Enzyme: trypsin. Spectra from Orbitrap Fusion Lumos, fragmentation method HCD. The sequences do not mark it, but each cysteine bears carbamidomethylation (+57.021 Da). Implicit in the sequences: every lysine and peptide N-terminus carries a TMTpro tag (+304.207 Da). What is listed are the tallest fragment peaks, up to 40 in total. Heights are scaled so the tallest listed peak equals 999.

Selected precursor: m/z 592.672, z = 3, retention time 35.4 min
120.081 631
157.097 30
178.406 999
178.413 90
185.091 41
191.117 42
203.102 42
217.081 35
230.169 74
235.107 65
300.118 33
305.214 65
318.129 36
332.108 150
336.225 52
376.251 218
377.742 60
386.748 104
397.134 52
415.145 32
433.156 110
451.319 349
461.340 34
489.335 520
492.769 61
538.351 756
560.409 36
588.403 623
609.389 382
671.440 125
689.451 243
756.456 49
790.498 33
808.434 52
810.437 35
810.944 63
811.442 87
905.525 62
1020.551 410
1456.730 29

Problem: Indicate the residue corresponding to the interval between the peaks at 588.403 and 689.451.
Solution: The distance between the peaks is 101.048, which fits the residue mass of threonine (T), 101.048.

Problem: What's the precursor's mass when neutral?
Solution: Subtract 1.00728 from the m/z and multiply the result by 3: 1774.994 Da.

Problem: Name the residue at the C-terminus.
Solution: Lysine, K.

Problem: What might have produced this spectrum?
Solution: AIVTTDDFASK (confidence 0.99)

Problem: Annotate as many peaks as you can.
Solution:
451.319	y1+
538.351	y2+
609.389	y3+
756.456	y4+
376.251	b1+
489.335	b2+
588.403	b3+
689.451	b4+
790.498	b5+
905.525	b6+
1020.551	b7+
671.440	b4-H2O+
461.340	a2+
560.409	a3+
185.091	int TT-H2O
203.102	int TT
217.081	int TD
300.118	int TTD-H2O
318.129	int TTD
332.108	int TDD
433.156	int TTDD
120.081	immonium F
305.214	tag ion